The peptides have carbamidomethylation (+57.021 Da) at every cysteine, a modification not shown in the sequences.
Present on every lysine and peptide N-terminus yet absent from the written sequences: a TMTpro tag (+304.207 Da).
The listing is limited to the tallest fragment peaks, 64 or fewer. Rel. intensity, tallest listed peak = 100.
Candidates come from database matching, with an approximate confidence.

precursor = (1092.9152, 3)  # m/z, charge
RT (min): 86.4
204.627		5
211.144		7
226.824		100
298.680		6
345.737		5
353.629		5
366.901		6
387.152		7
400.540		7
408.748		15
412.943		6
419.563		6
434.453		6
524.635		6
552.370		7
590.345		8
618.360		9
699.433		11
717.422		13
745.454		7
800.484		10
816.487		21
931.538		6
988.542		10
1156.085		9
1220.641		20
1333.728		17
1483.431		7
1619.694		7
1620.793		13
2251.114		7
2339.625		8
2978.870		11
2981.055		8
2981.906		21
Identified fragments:
552.370  y2 +TK
699.433  y3 +F
800.484  y4 +T
931.538  y5 +M
988.542  y6 +G
1620.793  y11
618.360  b3 +QGQ
717.422  b4 +V
816.487  b5 +V
1220.641  b9
1333.728  b10 +L
Top candidate: QGQVVSTTDLPLLPDQYEGMTFTK
How sure: 90%
Mods: only the fixed ones
Share of listed intensity explained: 33%
Cleavages seen: 11 of 23
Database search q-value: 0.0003
Taxon: Bdellovibrio bacteriovorus
Measured neutral mass: 3275.724 Da
Residues the ladder does not order: Q1-Q3, S6-D9, P11-L13, P14-E18, T23-K24

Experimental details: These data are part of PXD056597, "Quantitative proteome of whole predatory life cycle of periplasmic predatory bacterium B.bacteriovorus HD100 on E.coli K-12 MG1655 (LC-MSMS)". The origin of the sample is Bdellovibrio bacteriovorus HD100. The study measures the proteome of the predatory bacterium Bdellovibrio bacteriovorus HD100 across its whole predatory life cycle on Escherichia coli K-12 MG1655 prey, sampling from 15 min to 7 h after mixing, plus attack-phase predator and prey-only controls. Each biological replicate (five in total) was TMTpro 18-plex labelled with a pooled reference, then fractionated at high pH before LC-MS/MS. The digestion used trypsin. Measurements were performed with Orbitrap Fusion Lumos as the instrument.